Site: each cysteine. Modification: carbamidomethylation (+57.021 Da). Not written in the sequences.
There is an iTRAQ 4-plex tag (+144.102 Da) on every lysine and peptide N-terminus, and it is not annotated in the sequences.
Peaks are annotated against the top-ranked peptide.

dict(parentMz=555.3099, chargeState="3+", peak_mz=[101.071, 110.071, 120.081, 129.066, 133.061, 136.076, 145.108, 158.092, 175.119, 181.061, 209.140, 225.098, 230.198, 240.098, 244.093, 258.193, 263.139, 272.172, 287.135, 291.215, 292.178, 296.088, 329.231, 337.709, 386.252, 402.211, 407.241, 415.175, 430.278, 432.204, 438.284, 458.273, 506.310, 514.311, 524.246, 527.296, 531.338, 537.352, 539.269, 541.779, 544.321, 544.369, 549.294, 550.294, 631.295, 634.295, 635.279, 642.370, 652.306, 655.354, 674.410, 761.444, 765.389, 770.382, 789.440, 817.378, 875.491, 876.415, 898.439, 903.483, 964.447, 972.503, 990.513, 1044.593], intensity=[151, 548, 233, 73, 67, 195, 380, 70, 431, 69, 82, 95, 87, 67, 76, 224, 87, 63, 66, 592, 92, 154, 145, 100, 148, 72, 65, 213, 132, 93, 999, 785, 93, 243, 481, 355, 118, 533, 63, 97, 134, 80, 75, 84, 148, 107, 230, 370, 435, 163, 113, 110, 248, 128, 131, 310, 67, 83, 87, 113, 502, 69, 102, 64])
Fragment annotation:
291.215 y1
438.284 y2
537.352 y3
674.410 y4
337.709 y4^2
761.444 y5
875.491 y6
258.193 b1
386.252 b2
514.311 b3
642.370 b4
789.440 b5
903.483 b6
990.513 b7
972.503 b7-18
230.198 a1
101.071 imm(Q)
110.071 imm(H)
120.081 imm(F)
145.108 cleaved tag
Interpretation: LQQQFNSHVFK
ID confidence: 0.99
Modified residues: only the fixed ones
Calculated mass: 1662.9086 Da
Error: -0.4 ppm
Bonds covered: 10 of 10
Species: Mus musculus
Neutral mass: 1662.908 Da

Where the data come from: Material from Mus musculus was analysed. Sample details: material: sperm; itraq mix: Cmtm4 knockout and wild type. Protease: trypsin. Source instrument: Q Exactive.